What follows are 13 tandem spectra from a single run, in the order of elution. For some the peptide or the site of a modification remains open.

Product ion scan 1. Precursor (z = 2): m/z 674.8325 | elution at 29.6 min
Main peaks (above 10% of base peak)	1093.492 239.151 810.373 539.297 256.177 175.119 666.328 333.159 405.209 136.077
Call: VRPADYESAANR
Probability correct: 0.90
Backbone bonds with an ion: 3 of 11
Residues whose order the peaks leave open: V1-R2, P3-D5, Y6-N11
Assignments: 1093.492 -> y10; 239.151 -> b2-NH3; 810.373 -> y7; 539.297 -> b5; 256.177 -> b2; 175.119 -> y1; 666.328 -> p-NH3++; 136.077 -> immonium Y

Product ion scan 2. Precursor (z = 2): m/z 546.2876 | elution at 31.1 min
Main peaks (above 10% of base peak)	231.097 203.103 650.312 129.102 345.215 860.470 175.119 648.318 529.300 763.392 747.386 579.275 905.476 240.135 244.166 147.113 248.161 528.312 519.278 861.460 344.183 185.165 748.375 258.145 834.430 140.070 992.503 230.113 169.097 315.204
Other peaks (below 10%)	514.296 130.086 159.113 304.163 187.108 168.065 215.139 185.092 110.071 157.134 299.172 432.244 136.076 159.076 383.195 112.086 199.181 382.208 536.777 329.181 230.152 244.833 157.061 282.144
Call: VSAALATSSER
Probability correct: 0.99
Backbone bonds with an ion: 8 of 10
Residues whose order the peaks leave open: T7-S9
Assignments: 650.312 -> y6; 175.119 -> y1; 763.392 -> y7; 579.275 -> y5; 905.476 -> y9; 240.135 -> b3-H2O; 258.145 -> b3; 834.430 -> y8; 992.503 -> y10; 230.113 -> int(SAA); 169.097 -> b2-H2O; 159.113 -> a2; 304.163 -> y2; 187.108 -> b2; 112.086 -> immonium R-NH3; 382.208 -> y7++; 329.181 -> b4; 230.152 -> a3

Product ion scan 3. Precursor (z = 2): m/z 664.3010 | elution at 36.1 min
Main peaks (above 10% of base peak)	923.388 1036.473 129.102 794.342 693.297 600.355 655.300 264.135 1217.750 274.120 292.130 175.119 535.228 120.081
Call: QYLETSAAC[Carbamidomethyl]ER
Probability correct: 0.99
Backbone bonds with an ion: 6 of 10
Residues whose order the peaks leave open: Q1-Y2, S6-A7, A8-E10
Assignments: 923.388 -> y8; 1036.473 -> y9; 794.342 -> y7; 693.297 -> y6; 655.300 -> p-H2O++; 264.135 -> a2; 274.120 -> b2-H2O; 292.130 -> b2; 175.119 -> y1; 535.228 -> y4

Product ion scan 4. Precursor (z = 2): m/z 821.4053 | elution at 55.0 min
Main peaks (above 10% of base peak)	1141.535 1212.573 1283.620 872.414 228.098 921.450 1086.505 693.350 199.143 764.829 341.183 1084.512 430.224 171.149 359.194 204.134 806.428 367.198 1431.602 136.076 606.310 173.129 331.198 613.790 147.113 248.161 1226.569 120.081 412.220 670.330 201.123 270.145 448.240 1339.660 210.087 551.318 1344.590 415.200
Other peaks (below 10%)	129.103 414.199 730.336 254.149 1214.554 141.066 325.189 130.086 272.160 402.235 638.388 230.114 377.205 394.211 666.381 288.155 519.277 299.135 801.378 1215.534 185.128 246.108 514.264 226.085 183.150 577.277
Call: ASSLAAGYDLSSAAETK
Probability correct: 0.99
Backbone bonds with an ion: 14 of 16
Residues whose order the peaks leave open: A1-S3
Assignments: 1141.535 -> y11; 1212.573 -> y12; 1283.620 -> y13; 228.098 -> b3-H2O; 921.450 -> y9; 693.350 -> y7; 341.183 -> b4-H2O; 1084.512 -> y10; 430.224 -> b5; 359.194 -> b4; 806.428 -> y8; 136.076 -> immonium Y; 606.310 -> y6; 173.129 -> int(SL-CO); 331.198 -> a4; 147.113 -> y1; 248.161 -> y2; 412.220 -> b5-H2O; 201.123 -> int(SL); 270.145 -> int(SSL-H2O); 448.240 -> y4; 129.103 -> y1-H2O; 254.149 -> int(SLA-H2O); 141.066 -> b2-H2O; 130.086 -> y1-NH3; 272.160 -> int(SLA); 402.235 -> a5; 230.114 -> int(SAA); 377.205 -> y3; 288.155 -> int(SSL); 519.277 -> y5; 185.128 -> int(LA); 246.108 -> b3

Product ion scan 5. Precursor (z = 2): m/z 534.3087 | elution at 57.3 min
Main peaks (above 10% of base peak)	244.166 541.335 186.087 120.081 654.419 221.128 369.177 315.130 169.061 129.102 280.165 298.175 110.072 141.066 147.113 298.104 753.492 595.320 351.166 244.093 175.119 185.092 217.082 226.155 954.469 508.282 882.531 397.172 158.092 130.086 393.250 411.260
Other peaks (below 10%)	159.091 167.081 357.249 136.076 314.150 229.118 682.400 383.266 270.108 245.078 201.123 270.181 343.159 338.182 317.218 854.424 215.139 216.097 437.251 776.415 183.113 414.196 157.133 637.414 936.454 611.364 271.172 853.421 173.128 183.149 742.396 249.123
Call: ANEVLPSIPK
Probability correct: 0.99
Backbone bonds with an ion: 7 of 9
Residues whose order the peaks leave open: A1-N2, P6-S7
Assignments: 244.166 -> y2; 541.335 -> y5; 186.087 -> b2; 654.419 -> y6; 315.130 -> b3; 169.061 -> b2-NH3; 129.102 -> y1-H2O; 280.165 -> int(LPS-H2O); 298.175 -> int(LPS); 147.113 -> y1; 298.104 -> b3-NH3; 753.492 -> y7; 244.093 -> int(NE); 185.092 -> int(PS); 226.155 -> y2-H2O; 882.531 -> y8; 397.172 -> b4-NH3; 158.092 -> a2; 130.086 -> y1-NH3; 411.260 -> int(LPSI); 167.081 -> int(PS-H2O); 357.249 -> y3; 229.118 -> int(EV); 201.123 -> int(SI); 343.159 -> int(NEV); 216.097 -> int(NE-CO); 183.113 -> int(SI-H2O); 414.196 -> b4; 271.172 -> y5++; 173.128 -> int(SI-CO)

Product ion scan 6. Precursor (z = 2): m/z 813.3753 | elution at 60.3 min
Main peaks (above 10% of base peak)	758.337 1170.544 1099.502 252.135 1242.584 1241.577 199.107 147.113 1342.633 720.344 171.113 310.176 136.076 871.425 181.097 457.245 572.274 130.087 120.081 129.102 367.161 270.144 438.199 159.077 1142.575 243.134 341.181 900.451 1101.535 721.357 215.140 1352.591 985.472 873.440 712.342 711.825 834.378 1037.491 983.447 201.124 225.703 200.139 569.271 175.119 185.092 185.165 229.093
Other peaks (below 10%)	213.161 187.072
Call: DAPTAANNLGEDFYK
Probability correct: 0.99
Backbone bonds with an ion: 12 of 14
Residues whose order the peaks leave open: D1-A2, G10-E11
Assignments: 758.337 -> y6; 1170.544 -> y10; 1099.502 -> y9; 252.135 -> int(APT-H2O); 1242.584 -> y11 M+1; 1241.577 -> y11; 199.107 -> int(PT); 147.113 -> y1; 1342.633 -> y12; 720.344 -> y13++; 171.113 -> int(LG); 310.176 -> y2; 136.076 -> immonium Y; 871.425 -> y7; 181.097 -> int(PT-H2O); 457.245 -> y3; 572.274 -> y4; 130.087 -> y1-NH3; 120.081 -> immonium F; 129.102 -> y1-H2O; 367.161 -> b4-H2O; 270.144 -> int(APT); 438.199 -> b5-H2O; 159.077 -> a2; 341.181 -> int(APTA); 985.472 -> y8; 711.825 -> y13-NH3++; 569.271 -> int(PTAANN); 229.093 -> int(NN); 187.072 -> b2

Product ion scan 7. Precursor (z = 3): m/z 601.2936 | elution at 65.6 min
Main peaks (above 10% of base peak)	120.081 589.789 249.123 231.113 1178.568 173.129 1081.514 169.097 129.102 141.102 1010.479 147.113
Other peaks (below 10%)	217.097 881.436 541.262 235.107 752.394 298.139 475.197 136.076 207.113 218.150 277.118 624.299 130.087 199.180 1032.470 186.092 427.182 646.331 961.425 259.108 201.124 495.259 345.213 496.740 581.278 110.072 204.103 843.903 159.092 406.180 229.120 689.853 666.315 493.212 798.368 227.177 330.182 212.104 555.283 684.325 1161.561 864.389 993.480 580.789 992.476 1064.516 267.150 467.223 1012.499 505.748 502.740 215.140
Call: EFFSLPAEEKENYAK
Probability correct: 0.99
Backbone bonds with an ion: 12 of 14
Residues whose order the peaks leave open: E1-F2, N12-Y13
Assignments: 120.081 -> immonium F; 589.789 -> b10++; 249.123 -> a2; 1178.568 -> b10; 1081.514 -> y9; 169.097 -> int(PA); 129.102 -> y1-H2O; 141.102 -> int(PA-CO); 1010.479 -> y8; 147.113 -> y1; 217.097 -> int(FS-H2O); 881.436 -> y7; 541.262 -> y9++; 235.107 -> int(FS); 752.394 -> y6; 298.139 -> int(PAE); 136.076 -> immonium Y; 207.113 -> int(FS-CO); 218.150 -> y2; 277.118 -> b2; 624.299 -> b5; 130.087 -> y1-NH3; 1032.470 -> b9-H2O; 427.182 -> int(PAEE); 646.331 -> y11++; 259.108 -> b2-H2O; 201.124 -> y2-NH3; 495.259 -> y4; 496.740 -> y8-H2O++; 581.278 -> b10-NH3++; 406.180 -> b3-H2O; 689.853 -> y12++; 493.212 -> b4-H2O; 684.325 -> int(PAEEKE); 1161.561 -> b10-NH3; 993.480 -> y8-H2O M+1; 580.789 -> b10-H2O++; 992.476 -> y8-H2O; 505.748 -> y8++

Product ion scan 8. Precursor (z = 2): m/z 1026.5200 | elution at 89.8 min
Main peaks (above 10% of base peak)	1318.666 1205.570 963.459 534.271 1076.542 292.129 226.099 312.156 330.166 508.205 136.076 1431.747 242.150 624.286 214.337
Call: ISEYQIIEISENVC[Carbamidomethyl]NLK
Probability correct: 0.90
Backbone bonds with an ion: 6 of 16
Residues whose order the peaks leave open: I1-E3, Y4-Q5, I7-E8, S10-V13, C14-K17
Assignments: 1318.666 -> y11; 963.459 -> y8; 534.271 -> y4; 1076.542 -> y9; 292.129 -> int(YQ); 312.156 -> b3-H2O; 330.166 -> b3; 508.205 -> int(SEYQ); 136.076 -> immonium Y; 1431.747 -> y12; 242.150 -> int(QI)

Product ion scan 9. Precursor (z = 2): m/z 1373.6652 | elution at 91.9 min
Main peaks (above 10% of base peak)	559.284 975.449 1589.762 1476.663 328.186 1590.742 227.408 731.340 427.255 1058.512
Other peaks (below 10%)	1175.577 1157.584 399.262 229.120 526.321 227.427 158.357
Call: VVEVVSGDC[Carbamidomethyl]LVIADDSLPFGDPSAER
Probability correct: 0.90
Backbone bonds with an ion: 10 of 25
Residues whose order the peaks leave open: V1-E3, S6-L10, A13-D15, S16-L17, P18-F19, G20-D21, P22-R26
Assignments: 559.284 -> y5; 975.449 -> y9; 1589.762 -> y15; 1476.663 -> y14; 328.186 -> b3; 731.340 -> y7; 427.255 -> b4; 1058.512 -> b10; 1175.577 -> y11; 1157.584 -> b11; 399.262 -> a4; 229.120 -> int(VE); 526.321 -> b5

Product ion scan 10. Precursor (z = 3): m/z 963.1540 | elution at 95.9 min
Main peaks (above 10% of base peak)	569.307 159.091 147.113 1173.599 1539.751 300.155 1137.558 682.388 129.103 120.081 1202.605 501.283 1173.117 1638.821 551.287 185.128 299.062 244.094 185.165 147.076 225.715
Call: ALDWGPGGGPDLIVDDGGDATLLIHEGVK
Probability correct: 0.90
Backbone bonds with an ion: 8 of 28
Residues whose order the peaks leave open: A1-L2, W4-G5, P6-I13, D15-L23, H25-V28
Assignments: 569.307 -> y5; 159.091 -> immonium W; 147.113 -> y1; 1539.751 -> y15; 300.155 -> b3; 682.388 -> y6; 129.103 -> y1-H2O; 1173.117 -> y24++; 1638.821 -> y16; 551.287 -> y5-H2O; 185.128 -> b2; 244.094 -> int(GDA)

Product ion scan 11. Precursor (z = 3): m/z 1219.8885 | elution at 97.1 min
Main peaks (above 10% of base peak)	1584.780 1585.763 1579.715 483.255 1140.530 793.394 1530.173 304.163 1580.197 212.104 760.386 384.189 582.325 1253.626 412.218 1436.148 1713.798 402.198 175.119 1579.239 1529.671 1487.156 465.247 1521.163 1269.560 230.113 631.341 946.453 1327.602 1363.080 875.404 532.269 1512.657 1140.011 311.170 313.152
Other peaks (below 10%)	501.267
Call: ATGATVVSTFADMEGEETFEPSFLGHADEVVEER
Probability correct: 0.90
Backbone bonds with an ion: 15 of 33
Residues whose order the peaks leave open: A1-G3, A4-T5, S8-F19, P21-F23, G25-H26, V31-E32
Assignments: 1584.780 -> y14; 483.255 -> b6-H2O; 1140.530 -> y10; 1530.173 -> y27++ M+1; 304.163 -> y2; 212.104 -> b3-H2O; 760.386 -> y6; 384.189 -> b5-H2O; 582.325 -> b7-H2O; 1253.626 -> y11; 1713.798 -> y15; 402.198 -> b5; 175.119 -> y1; 1529.671 -> y27++; 1521.163 -> y27-NH3++; 230.113 -> b3; 631.341 -> y5; 946.453 -> y8; 875.404 -> y7; 532.269 -> y4; 501.267 -> b6

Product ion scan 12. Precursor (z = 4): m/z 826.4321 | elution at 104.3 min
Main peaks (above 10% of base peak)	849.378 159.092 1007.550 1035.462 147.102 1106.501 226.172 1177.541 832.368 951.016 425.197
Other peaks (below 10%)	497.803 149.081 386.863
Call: GPSEASPGILKPDIIGPGVNILAAWPTSMDGNK
Probability correct: 0.60
Assignments: 849.378 -> y8; 159.092 -> immonium W; 1035.462 -> y9; 1106.501 -> y10; 1177.541 -> y11; 425.197 -> y8++

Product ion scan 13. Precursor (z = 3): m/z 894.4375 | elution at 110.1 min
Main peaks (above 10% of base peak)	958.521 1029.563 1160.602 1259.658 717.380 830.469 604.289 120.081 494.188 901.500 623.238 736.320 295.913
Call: SQDYEIGDGTTGVVVMAGALLEQAEK
Probability correct: 0.90
Backbone bonds with an ion: 11 of 25
Residues whose order the peaks leave open: S1-Y4, G7-V14, E22-K26
Assignments: 958.521 -> y9; 1029.563 -> y10; 1160.602 -> y11; 1259.658 -> y12; 717.380 -> y6; 830.469 -> y7; 604.289 -> y5; 494.188 -> b4; 901.500 -> y8; 623.238 -> b5; 736.320 -> b6

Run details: Origin (species): Solanum lycopersicum. Proteomes of tomato Micro-Tom wild type and gh3 mutant stamens are compared. Stamens from 10 mm buds were sampled under normal conditions and after 5 days of heat stress. The design tests genotype and heat effects. The protein sample was treated with trypsin for digestion. These spectra were measured on Q Exactive.